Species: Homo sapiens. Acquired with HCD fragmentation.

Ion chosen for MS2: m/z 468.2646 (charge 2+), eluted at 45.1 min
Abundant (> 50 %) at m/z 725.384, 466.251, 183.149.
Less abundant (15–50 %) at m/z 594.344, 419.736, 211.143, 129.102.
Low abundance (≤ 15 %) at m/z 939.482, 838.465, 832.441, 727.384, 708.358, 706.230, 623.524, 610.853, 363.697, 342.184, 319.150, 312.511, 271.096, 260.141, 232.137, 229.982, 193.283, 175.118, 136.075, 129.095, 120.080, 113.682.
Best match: PIMKPHGR
Conf.: 0.99
Modifications: none
Chemical formula: C41H70N14O9S
Calculated monoisotopic mass: 934.5171 Da
Error: -2.6 ppm
Intensity explained: 83%
Taxon: Homo sapiens
Order not fixed by the main ion series: P5-H6
Peaks accounted for: 175.12 [y1], 183.15 [a2], 211.14 [b2], 232.14 [y2], 260.14 [internal MK], 342.18 [b3], 419.74 [y7²⁺], 466.25 [y4], 594.34 [y5], 708.36 [y6-NH3], 725.38 [y6], 838.47 [y7]